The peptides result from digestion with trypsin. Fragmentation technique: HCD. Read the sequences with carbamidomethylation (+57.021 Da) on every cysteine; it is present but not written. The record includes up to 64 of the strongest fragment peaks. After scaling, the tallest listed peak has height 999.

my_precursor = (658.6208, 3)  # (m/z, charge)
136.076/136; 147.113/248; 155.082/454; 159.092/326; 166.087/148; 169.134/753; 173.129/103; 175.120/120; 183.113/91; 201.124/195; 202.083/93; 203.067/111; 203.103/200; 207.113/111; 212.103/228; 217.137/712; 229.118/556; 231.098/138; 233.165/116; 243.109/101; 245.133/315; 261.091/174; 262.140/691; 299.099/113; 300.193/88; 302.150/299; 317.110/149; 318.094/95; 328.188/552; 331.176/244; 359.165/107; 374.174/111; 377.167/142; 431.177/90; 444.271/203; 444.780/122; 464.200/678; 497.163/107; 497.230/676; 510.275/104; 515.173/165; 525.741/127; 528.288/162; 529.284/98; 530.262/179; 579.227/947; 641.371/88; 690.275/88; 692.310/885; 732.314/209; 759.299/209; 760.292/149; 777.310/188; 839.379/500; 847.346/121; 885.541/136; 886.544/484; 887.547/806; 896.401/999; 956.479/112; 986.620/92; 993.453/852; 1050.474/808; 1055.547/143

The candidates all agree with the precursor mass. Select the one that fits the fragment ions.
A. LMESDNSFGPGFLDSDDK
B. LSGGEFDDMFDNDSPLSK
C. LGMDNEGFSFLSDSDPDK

LMESDNSFGPGFLDSDDK, listed as A. For the b and y ions, the match counts are 16 for A, 2 for B and 3 for C.

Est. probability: 99%
Fragment assignments:
ion	m/z
y1	147.11
internal GP	155.08
internal LD-CO	201.12
internal NS	202.08
internal SD	203.07
internal GPG	212.10
a2	217.14
internal LD	229.12
b2	245.13
internal ME	261.09
y2	262.14
internal SDN-H2O	299.10
internal FGP	302.15
internal SDN	317.11
internal DSD	318.09
b3	374.17
y3	377.17
internal LDSD	431.18
y4	464.20
y9^2	497.23
y10^2	525.74
internal PGFLD	530.26
y5	579.23
b6	690.28
y6	692.31
b7-H2O	759.30
b7	777.31
y7	839.38
y8	896.40
y9	993.45
y10	1050.47